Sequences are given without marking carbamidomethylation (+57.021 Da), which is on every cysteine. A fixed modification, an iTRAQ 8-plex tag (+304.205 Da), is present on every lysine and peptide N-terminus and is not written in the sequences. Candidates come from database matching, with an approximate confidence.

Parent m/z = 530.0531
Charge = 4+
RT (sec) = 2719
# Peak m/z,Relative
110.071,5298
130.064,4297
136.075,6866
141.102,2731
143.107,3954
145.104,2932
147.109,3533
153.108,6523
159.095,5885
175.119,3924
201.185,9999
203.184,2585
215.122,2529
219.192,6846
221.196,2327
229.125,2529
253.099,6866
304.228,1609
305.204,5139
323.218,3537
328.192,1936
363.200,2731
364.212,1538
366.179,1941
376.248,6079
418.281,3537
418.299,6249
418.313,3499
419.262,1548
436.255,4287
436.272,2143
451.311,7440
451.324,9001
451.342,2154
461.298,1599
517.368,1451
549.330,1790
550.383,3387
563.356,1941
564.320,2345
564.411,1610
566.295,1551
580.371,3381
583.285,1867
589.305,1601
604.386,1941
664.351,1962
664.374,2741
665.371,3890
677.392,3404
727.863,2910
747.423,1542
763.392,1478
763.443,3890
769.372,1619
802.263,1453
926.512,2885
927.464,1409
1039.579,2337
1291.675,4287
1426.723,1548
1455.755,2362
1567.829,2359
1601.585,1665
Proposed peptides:
- MLDVYIHDYLVK [near certain, 99%]
PTMs: only the fixed ones
Bonds covered: 10 of 11
Fragment matches: immonium H at 110.07; immonium Y at 136.08; internal-LDV at 328.19; internal-IHD at 366.18; b1 at 436.26; y1 at 451.32; b2 at 549.33; y2 at 550.38; b3 at 664.37; b9^2 at 727.86; b4 at 763.44; b5 at 926.51; b6 at 1039.58; b8 at 1291.68; b10 at 1567.83

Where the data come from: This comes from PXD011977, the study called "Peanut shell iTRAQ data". The sample originates from Arachis hypogaea. Conditions of this sample: run type: fraction series; material: shell; extract: high-pH reversed-phase peptide fraction; itraq channels: mixed treatment conditions. Enzyme: trypsin. The experiment used TripleTOF 5600 as its mass spectrometer.